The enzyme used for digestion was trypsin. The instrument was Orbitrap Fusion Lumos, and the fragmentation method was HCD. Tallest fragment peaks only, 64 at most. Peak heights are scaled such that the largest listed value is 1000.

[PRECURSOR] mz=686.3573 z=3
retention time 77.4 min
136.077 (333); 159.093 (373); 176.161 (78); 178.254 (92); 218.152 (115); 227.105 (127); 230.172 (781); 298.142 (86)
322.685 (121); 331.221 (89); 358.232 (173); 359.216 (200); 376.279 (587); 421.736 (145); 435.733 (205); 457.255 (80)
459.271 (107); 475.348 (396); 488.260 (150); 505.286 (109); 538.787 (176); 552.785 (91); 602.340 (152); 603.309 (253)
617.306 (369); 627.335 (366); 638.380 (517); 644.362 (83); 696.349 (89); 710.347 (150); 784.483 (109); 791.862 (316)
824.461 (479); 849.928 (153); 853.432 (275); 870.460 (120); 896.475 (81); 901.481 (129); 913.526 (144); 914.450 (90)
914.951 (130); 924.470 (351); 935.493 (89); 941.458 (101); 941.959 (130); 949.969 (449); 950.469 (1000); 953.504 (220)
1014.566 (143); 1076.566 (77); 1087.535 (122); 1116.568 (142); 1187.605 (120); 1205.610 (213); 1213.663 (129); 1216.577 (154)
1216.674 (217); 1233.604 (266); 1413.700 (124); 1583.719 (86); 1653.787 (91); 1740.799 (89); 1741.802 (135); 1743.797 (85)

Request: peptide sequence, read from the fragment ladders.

Precursor record: m/z 686.3573 | charge 3+ | neutral mass 2056.050 Da.

y series read C-terminus first; origin at water plus a proton (19.018):
y1 376.279: +357.261 = K(+229.16)
y2 475.348: +99.069 = V
y3 638.380: +163.032 = M(+31.99)
y4 824.461: +186.081 = W
y5 953.504: +129.043 = E
y6 1116.568: +163.064 = Y
y7 1187.605: +71.037 = A
y9 1413.700: +226.095 = a gap (could be E + P, in either order)
Subtract the last y ion from the whole peptide (MH+): 643.36 = a gap, left open

b ions, from the N-terminus, starting at a proton (1.007):
b1 359.216: +358.209 = E with the terminal +229.16
b2 488.260: +129.044 = E
b3 644.362: +156.102 = R
b5 870.460: +226.098 = a gap (could be E + P, in either order)
b 1233.604: +363.144 = a gap, left open

These singly charged ions give only part of the sequence: (tmt)-EER<226.098>AYEWM(diox)VK(tmt).

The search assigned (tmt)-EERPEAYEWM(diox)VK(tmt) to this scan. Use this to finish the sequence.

The gap of 226.098 is PE, calculated 226.095.
Calculated mass 2056.034 Da; observed 2056.050 Da.

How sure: 0.90
Annotated peaks:
| m/z | ion |
|---|---|
| 136.077 | imm. Y |
| 159.093 | imm. W |
| 227.105 | int PE |
| 230.172 | intact tag |
| 298.142 | int PEA |
| 322.685 | b3(2+) |
| 331.221 | a1 |
| 359.216 | b1 |
| 376.279 | y1 |
| 435.733 | b5(2+) |
| 475.348 | y2 |
| 488.260 | b2 |
| 552.785 | b7(2+) |
| 617.306 | b8(2+) |
| 627.335 | b3-NH3 |
| 638.380 | y3 |
| 644.362 | b3 |
| 710.347 | b9(2+) |
| 791.862 | b10(2+) |
| 824.461 | y4 |
| 849.928 | y11(2+) |
| 853.432 | b5-NH3 |
| 870.460 | b5 |
| 924.470 | b6-NH3 |
| 935.493 | y5-H2O |
| 953.504 | y5 |
| 1087.535 | b7-NH3 |
| 1116.568 | y6 |
| 1187.605 | y7 |
| 1205.610 | a8 |
| 1216.577 | b8-NH3 |
| 1233.604 | b8 |
| 1413.700 | y9 |